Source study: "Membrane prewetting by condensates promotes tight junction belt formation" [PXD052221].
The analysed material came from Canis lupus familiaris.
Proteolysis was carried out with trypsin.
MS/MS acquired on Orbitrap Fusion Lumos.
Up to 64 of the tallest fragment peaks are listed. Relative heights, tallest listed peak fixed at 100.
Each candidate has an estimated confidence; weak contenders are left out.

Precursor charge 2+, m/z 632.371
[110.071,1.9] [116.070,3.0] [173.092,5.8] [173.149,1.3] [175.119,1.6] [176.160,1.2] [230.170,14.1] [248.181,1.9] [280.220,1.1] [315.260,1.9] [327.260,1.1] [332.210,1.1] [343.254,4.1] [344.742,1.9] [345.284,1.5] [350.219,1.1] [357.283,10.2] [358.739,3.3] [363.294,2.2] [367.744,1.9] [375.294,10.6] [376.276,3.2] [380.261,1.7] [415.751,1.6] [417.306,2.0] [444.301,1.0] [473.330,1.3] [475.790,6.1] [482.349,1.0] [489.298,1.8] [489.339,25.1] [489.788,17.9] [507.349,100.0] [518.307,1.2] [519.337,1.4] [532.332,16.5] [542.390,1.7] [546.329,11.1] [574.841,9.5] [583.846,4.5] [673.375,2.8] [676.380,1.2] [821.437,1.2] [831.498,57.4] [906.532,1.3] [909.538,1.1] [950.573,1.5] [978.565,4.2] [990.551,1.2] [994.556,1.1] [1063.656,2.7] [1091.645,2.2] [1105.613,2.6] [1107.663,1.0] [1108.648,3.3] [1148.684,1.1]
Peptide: [TMT6plex]-K[TMT6plex]EDFLGP 0.65
Measured neutral mass: 1262.727 Da
Peak annotations:
mz,ion
116.070,y1
173.092,y2
230.170,whole tag
489.788,b4^2
546.329,b5^2
574.841,b6^2
831.498,b3
950.573,a4
978.565,b4
1063.656,a5
1091.645,b5
1148.684,b6